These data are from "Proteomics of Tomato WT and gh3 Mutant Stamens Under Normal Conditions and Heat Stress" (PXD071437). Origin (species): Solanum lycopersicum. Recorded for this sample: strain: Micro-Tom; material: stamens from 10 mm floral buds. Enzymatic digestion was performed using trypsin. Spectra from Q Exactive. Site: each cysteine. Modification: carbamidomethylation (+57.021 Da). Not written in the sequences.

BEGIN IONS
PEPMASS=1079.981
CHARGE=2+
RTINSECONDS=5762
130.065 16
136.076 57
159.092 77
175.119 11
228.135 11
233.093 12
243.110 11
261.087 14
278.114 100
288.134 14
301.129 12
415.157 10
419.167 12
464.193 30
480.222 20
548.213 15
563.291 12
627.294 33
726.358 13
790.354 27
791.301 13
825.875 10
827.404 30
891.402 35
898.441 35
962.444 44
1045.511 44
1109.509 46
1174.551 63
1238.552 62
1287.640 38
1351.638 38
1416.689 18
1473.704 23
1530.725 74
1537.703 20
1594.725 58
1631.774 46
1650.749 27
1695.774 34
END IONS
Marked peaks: 175.12: y1+; 480.22: y4+; 627.29: y5+; 790.35: y6+; 891.40: y7+; 962.44: y8+; 1109.51: y9+; 1238.55: y10+; 1351.64: y11+; 1537.70: y13+; 1594.73: y14+; 1695.77: y15+; 278.11: b2+; 464.19: b3+; 563.29: y5-CH4SO+; 726.36: y6-CH4SO+; 827.40: y7-CH4SO+; 898.44: y8-CH4SO+; 1045.51: y9-CH4SO+; 1174.55: y10-CH4SO+; 1287.64: y11-CH4SO+; 1416.69: y12-CH4SO+; 1473.70: y13-CH4SO+; 1530.73: y14-CH4SO+; 1631.77: y15-CH4SO+; 261.09: b2-NH3+; 548.21: b4-NH3+; 791.30: b7-NH3+; 288.13: internal WT; 301.13: internal NW; 136.08: Imm-Y; 159.09: Imm-W
Candidates:
- YNWTGGEIEFATYFSM(+15.99)AR - secure
PTMs: oxidation on M16 | Molecular formula: C99H135N23O30S | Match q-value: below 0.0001 | Protein match: 5-methyltetrahydropteroyltriglutamate--homocysteine S-methyltransferase (ER69, A0A3Q7ILD3) | Stretches of unproven order: Y1-N2, G6-E7, S15-A17